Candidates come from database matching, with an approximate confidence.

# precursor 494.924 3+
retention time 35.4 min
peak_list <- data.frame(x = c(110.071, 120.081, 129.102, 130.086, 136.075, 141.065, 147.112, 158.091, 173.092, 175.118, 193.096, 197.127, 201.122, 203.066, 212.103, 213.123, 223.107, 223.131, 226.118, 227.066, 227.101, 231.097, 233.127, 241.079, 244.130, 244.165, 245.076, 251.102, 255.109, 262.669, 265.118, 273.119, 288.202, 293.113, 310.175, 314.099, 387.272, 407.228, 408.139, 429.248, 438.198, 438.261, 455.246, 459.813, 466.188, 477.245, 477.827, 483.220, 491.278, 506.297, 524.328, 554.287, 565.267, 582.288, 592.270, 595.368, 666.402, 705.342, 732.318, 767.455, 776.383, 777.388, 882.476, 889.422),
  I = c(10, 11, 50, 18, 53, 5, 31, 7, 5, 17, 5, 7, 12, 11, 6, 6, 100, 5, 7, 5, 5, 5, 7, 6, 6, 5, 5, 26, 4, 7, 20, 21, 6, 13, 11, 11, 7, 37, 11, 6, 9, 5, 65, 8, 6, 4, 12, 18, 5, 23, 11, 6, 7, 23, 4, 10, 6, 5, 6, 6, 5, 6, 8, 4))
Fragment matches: y1 +R at 175.118 | y2 +I at 288.202 | y3 +V at 387.272 | y4 +H at 524.328 | y4++ at 262.669 | y5 +A at 595.368 | y6 +A at 666.402 | y7 +T at 767.455 | y8 +D at 882.476 | y9++ +V at 491.278 | b2 +DK at 244.130 | y1-NH3 at 158.091 | b2-H2O at 226.118 | b2-NH3 at 227.101 | H immonium at 110.071
Likeliest peptide: DKEEVDTAAHVIR
Estimated probability: 90%
Alternative assignments: none
Modifications: none; Formula: C62H103N19O23; Calculated monoisotopic mass: 1481.7474 Da; Share of listed intensity explained: 14%; Cleavages seen: 10 of 12

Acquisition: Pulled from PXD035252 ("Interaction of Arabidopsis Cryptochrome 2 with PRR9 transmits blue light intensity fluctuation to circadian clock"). Species of origin: Arabidopsis thaliana. Sample details: genotype: PRR9:PRR9-GFP transgenic; material: seedlings; treatment: blue light 40 µmol m-2 s-1; time: 5 h blue light from ZT0 (ZT5); medium: MS medium with 3% sucrose; extract: GFP-Trap immunoprecipitation of PRR9-GFP, on-bead trypsin digest. The digesting enzyme was trypsin. Note that the data were acquired on Orbitrap Fusion Lumos with HCD fragmentation.